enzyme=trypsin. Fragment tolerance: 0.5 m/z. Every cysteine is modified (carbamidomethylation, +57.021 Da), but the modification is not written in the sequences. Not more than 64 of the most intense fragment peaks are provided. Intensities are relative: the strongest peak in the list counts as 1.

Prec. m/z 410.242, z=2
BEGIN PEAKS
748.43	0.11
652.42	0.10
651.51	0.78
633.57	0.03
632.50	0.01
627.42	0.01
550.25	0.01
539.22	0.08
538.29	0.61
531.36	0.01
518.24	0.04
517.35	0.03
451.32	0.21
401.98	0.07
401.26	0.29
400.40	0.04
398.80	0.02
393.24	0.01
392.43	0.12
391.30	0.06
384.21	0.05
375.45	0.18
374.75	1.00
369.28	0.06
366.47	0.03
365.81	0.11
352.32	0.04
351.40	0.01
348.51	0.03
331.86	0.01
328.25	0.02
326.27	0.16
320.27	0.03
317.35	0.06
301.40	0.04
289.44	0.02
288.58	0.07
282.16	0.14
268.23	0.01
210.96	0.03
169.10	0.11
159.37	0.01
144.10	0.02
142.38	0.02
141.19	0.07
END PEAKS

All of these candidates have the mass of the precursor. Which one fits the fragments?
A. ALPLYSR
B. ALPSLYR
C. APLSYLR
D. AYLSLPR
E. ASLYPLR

Answer C: APLSYLR. b and y ions matched in the spectrum: 4 for A, 6 for B, 10 for C, 3 for D and 4 for E.

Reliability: 0.98
Assignments:
ion	m/z
a2	141.19
b2	169.10
b3	282.16
y5++	326.27
y6-H2O++	365.81
b4	369.28
y6++	374.75
p-H2O++	401.26
y3	451.32
y4	538.29
y4 isotope	539.22
b6-H2O	627.42
y5	651.51
y5 isotope	652.42
y6	748.43